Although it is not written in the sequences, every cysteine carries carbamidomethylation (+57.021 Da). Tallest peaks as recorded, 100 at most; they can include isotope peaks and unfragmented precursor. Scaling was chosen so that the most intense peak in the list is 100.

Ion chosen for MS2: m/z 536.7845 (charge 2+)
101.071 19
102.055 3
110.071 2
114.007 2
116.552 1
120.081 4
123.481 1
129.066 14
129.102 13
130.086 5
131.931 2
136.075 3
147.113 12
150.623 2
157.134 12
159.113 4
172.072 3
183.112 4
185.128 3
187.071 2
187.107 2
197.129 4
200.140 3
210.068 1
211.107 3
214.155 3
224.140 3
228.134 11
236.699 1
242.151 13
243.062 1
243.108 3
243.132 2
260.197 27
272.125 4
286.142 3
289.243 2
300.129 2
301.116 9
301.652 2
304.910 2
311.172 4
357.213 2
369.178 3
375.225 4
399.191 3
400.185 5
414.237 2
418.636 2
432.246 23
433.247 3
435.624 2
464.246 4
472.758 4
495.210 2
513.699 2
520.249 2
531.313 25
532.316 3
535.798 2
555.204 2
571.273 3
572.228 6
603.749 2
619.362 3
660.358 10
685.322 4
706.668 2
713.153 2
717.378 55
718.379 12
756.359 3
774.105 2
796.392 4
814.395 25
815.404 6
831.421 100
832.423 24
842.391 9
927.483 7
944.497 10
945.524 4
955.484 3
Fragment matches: 101.071 a2, 102.055 immonium E, 129.066 b2, 129.102 y1-18, 130.086 y1-17, 147.113 y1, 157.134 int AI-28, 172.072 int NG, 185.128 int AI, 187.071 int GE, 200.140 int IN-28, 214.155 a3, 224.140 b3-18, 228.134 int IN, 242.151 b3, 260.197 y2, 272.125 int VGD, 286.142 int GEV, 301.116 int NGE, 357.213 y3-18, 375.225 y3, 400.185 int NGEV, 414.237 y4-18, 432.246 y4, 433.247 y4+i, 464.246 y9-17^2, 472.758 y9^2, 531.313 y5, 532.316 y5+i, 660.358 y6, 717.378 y7, 718.379 y7+i, 814.395 y8-17, 815.404 y8-17+i, 831.421 y8, 832.423 y8+i, 927.483 y9-17, 944.497 y9
Peptide call: GAINGEVGDLK
Est. probability: 0.99
Modifications: none
Molecular formula: C45H77N13O17
Precursor mass error: -1.5 ppm
Matched intensity: 81%
Protein match: EMILIN-2 (EMILIN2, Q9BXX0)
Protein's organism: Homo sapiens
Residues the ladder does not order: G1-A2

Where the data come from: The material is from Homo sapiens. Digestion was done with trypsin. Fragmentation method: HCD.